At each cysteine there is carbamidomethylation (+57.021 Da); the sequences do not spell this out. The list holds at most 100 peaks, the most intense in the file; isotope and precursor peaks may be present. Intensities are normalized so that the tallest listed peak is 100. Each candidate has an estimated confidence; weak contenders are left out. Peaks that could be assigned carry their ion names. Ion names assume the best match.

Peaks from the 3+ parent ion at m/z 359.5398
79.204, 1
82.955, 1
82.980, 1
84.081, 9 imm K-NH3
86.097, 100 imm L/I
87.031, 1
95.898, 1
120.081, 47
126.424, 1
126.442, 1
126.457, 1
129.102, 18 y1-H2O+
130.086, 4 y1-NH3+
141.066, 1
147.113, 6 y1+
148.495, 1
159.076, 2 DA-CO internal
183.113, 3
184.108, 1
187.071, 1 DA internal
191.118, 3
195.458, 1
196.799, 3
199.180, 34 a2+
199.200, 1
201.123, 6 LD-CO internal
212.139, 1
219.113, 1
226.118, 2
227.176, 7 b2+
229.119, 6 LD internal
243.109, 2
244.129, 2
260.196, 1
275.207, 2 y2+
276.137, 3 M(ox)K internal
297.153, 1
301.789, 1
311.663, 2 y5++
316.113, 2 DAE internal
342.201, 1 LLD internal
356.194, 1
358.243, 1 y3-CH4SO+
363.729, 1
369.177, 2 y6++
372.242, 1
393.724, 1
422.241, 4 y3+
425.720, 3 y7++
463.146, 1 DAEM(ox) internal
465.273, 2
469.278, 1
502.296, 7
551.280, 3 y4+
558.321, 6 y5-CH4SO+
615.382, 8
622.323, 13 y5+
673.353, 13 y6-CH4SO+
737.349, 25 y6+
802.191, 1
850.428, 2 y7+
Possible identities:
  LLLDAEM(ox)KK (very strong, 99%)
Mods: oxidation on M7 | Calculated mass: 1075.5947 Da | Precursor error: +2.6 ppm | Share of listed intensity explained: 74% | Cleavages seen: 7 of 8

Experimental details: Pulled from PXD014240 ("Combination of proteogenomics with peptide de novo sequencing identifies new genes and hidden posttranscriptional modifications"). Species: Sordaria macrospora. Proteins were proteolysed with trypsin.